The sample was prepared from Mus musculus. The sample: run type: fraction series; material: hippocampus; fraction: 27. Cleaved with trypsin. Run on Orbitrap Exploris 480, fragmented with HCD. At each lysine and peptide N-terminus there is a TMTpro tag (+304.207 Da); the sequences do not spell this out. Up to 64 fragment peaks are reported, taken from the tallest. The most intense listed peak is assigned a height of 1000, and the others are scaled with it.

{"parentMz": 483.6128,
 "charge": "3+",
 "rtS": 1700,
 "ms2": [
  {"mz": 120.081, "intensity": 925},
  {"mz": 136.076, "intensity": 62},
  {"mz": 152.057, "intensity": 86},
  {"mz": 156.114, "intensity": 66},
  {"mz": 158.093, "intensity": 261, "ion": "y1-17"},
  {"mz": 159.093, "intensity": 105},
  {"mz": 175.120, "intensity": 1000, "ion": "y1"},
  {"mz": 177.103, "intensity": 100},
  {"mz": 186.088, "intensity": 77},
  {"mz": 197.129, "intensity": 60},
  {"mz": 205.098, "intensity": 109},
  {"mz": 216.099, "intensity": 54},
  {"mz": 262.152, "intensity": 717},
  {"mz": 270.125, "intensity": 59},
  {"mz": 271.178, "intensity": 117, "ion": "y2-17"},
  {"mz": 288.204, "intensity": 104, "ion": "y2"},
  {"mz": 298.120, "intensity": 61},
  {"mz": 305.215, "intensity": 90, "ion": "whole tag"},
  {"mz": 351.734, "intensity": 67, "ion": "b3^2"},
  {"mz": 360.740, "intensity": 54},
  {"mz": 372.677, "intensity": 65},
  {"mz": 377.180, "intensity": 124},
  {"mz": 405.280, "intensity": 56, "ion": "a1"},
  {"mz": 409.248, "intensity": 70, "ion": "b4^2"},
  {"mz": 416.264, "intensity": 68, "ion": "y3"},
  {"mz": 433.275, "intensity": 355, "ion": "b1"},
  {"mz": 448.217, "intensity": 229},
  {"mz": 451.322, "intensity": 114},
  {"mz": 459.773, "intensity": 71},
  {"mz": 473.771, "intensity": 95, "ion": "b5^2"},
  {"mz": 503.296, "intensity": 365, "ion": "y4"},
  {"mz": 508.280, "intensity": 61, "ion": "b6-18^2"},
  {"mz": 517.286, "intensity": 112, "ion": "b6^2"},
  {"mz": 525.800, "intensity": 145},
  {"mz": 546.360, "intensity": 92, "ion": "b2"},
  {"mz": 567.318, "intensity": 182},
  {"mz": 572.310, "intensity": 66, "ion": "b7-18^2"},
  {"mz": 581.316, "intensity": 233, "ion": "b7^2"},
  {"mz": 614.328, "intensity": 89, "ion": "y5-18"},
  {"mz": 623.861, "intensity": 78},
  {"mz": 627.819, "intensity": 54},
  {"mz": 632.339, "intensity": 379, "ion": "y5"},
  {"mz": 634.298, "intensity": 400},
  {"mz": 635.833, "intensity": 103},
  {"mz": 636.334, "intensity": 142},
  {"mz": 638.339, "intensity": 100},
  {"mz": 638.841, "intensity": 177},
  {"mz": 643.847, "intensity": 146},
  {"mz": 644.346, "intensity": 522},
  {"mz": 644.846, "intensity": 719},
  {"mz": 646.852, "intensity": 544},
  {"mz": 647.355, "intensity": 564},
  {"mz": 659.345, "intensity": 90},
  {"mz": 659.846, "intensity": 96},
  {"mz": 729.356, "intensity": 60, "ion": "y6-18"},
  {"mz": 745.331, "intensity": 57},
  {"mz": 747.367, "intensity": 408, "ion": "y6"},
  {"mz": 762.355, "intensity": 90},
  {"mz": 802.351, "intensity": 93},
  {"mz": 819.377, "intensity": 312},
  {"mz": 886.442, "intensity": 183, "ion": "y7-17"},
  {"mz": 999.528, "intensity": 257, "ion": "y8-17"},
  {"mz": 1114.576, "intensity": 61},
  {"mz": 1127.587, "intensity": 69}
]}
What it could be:
- QLRDESQLR, 0.99
Modified residues: only the fixed ones
Intensity explained: 37%
Bonds covered: 8 of 8
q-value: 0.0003
Organism: Mus musculus